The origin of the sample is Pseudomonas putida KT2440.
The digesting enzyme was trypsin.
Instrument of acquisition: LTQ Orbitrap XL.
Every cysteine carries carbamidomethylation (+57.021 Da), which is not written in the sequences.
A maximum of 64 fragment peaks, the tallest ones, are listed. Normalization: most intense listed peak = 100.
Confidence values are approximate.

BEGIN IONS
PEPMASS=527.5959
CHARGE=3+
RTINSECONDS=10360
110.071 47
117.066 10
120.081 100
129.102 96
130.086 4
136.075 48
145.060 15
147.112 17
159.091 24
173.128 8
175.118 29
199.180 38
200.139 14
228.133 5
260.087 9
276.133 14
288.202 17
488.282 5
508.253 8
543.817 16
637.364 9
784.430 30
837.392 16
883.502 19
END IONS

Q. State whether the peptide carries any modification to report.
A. The answer is no.

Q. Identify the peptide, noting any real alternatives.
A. SGDYFQVFSQFKK
Chance of being right: 99%
Next best: none in contention

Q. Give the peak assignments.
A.
- a2, 117.066
- imm F, 120.081
- y1-H2O, 129.102
- y1-NH3, 130.086
- imm Y, 136.075
- b2, 145.060
- y1, 147.112
- int(QV-CO), 200.139
- int(QV), 228.133
- b3, 260.087
- int(FQ), 276.133
- y5, 637.364
- y6, 784.430
- y7, 883.502